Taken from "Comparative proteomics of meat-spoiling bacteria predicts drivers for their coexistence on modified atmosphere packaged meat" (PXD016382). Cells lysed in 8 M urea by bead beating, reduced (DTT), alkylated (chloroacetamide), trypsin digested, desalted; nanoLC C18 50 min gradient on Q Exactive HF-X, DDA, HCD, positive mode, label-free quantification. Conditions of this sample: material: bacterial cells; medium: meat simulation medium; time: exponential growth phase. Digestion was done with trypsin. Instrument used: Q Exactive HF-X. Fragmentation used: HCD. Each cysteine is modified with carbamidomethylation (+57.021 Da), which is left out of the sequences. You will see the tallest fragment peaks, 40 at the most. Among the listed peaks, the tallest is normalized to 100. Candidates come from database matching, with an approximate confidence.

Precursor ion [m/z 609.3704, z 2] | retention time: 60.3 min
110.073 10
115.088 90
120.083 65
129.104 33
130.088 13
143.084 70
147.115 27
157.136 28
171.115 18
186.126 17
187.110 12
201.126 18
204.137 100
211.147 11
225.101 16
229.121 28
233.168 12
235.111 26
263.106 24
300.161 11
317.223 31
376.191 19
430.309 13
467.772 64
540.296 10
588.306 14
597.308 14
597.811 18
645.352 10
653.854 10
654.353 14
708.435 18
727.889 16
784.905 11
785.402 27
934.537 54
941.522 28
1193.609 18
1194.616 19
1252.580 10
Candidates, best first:
  IGLPESIFTIK: 90%
Modified residues: none; Theoretical neutral mass: 1216.7067 Da; Intensity explained: 28%; Backbone bonds with an ion: 4 of 10; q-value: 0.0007; Protein match: Acetate kinase (ackA, A0A2R8A1N6); Residues: 35-45; Taxon: Carnobacterium divergens; Residues the ladder does not order: I1-G2, P4-E5, S6-I10
Assigned peaks: 120.083 is immonium F, 129.104 is y1-H2O, 130.088 is y1-NH3, 147.115 is y1, 171.115 is b2, 467.772 is y8++, 708.435 is y6, 934.537 is y8